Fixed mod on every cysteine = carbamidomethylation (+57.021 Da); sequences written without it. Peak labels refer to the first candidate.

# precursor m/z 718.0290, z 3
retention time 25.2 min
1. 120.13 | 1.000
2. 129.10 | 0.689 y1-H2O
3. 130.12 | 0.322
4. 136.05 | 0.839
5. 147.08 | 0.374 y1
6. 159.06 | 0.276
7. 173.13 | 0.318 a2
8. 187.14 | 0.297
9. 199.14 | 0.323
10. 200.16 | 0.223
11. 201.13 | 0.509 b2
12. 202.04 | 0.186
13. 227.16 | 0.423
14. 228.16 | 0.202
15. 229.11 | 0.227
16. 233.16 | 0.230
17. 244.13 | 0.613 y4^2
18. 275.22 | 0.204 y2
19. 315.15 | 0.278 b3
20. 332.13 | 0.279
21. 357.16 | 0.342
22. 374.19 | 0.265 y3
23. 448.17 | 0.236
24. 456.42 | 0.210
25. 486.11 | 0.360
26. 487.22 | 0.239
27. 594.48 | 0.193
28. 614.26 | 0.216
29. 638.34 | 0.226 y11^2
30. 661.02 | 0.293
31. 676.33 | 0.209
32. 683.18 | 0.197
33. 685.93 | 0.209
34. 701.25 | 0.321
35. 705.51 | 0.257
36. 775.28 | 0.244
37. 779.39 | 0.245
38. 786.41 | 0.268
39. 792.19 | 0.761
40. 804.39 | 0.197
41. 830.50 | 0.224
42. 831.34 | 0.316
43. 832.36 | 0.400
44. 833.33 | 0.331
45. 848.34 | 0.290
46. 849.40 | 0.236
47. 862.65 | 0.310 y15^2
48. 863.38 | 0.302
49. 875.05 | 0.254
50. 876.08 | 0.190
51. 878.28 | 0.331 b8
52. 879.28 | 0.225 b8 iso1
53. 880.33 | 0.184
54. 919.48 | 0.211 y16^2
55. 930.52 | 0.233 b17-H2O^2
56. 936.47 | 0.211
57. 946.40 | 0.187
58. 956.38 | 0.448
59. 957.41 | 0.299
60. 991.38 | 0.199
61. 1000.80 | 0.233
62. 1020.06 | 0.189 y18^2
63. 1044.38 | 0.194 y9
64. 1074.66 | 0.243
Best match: ISNLSESM[Oxidation]TEADLEELVKK, 99%
Formula: C90H154N22O36S | Monoisotopic mass: 2151.0617 Da | Precursor mass error: +1.6 ppm | Intensity explained: 26% | Cleavages seen: 10 of 18 | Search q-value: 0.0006 | Residues whose order the peaks leave open: S5-M8, T9-E10, A11-E15

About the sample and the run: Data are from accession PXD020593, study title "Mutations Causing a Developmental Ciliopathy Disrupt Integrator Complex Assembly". Organisms in this study: Drosophila melanogaster and Homo sapiens. Sample conditions: strain: S2. The enzyme used for digestion was trypsin. Data acquired on Orbitrap Fusion. The fragment scans are low resolution (about ±0.5 m/z).